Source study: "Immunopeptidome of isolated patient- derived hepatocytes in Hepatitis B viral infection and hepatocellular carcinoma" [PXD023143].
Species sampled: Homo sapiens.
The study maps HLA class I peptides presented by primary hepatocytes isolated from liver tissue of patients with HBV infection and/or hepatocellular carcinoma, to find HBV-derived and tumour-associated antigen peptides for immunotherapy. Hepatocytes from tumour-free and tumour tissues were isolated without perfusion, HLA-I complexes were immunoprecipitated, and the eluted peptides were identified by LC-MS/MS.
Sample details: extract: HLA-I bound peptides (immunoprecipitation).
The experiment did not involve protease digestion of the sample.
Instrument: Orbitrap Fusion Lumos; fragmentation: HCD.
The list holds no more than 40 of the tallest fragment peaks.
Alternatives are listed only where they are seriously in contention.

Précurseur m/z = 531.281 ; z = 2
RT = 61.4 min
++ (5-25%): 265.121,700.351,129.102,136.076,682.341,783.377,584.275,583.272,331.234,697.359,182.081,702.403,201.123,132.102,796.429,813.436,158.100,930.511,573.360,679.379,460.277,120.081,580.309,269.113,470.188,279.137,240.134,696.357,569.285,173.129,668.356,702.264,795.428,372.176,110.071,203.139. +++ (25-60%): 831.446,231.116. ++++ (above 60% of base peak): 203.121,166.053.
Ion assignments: y1+ 132.102; a2+ 203.121; y2+ 203.139; b2+ 231.116; y3+ 331.234; int. EEL 372.176; y4+ 460.277; y5+ 573.360; b5-H2O+ 584.275; y6+ 702.403; y7-H2O+ 813.436; y7+ 831.446; y8+ 930.511
Candidate sequences:
1. MVEELEKAL (prob. 99%)
Chemical formula: C46H80N10O16S
Theoretical neutral mass: 1060.5474 Da
Cleavages seen: 8 of 8
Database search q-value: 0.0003
Protein: Lysine--tRNA ligase (KARS1, Q15046)
Precursor neutral mass: 1060.547 Da